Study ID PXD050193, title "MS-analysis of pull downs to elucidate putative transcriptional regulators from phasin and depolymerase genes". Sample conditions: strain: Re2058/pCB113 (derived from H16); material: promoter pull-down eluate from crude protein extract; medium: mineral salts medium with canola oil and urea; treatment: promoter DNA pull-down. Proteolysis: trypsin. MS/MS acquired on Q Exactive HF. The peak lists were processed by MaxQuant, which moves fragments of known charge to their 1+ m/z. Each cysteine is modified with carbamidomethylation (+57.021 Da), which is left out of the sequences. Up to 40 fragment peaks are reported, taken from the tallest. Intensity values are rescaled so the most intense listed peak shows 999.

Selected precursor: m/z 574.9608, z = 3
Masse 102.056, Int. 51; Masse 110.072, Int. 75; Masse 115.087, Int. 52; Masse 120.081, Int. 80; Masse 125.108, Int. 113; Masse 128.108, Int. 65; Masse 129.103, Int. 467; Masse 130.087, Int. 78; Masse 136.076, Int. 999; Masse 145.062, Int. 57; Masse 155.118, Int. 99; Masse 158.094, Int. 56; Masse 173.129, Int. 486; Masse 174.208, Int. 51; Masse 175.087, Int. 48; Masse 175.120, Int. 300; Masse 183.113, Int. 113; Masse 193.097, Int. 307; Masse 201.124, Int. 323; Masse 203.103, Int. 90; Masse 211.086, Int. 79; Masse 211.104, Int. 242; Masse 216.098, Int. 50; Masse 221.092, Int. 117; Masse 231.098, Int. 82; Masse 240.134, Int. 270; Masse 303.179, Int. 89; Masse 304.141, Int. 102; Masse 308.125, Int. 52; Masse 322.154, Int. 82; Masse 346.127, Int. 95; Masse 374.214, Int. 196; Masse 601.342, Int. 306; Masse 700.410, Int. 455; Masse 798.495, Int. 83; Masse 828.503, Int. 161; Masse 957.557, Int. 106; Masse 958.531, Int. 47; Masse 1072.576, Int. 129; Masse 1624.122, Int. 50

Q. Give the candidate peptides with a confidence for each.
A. LSGYTEDEKVNIAQR
Assignment confidence: high
Other possibilities: nothing close

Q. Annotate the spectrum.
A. 102.056: immonium E; 136.076: immonium Y; 145.062: int SG; 158.094: y1-NH3; 173.129: a2; 175.120: y1; 183.113: b2-H2O; 193.097: int GY-CO; 201.124: b2; 203.103: int TE-CO; 221.092: int GY; 231.098: int TE; 240.134: b3-H2O; 303.179: y2; 308.125: int SGY; 346.127: int TED; 374.214: y3; 601.342: y5; 700.410: y6; 828.503: y7; 957.557: y8; 1072.576: y9

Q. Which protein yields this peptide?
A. Lon protease (lon, Q0KBK2), residues 493 to 507.

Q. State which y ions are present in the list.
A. y1, y2, y3, y5, y6, y7, y8 and y9.

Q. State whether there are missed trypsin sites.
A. Cleavage did not occur after K9; the total is 1.

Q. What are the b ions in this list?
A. b2.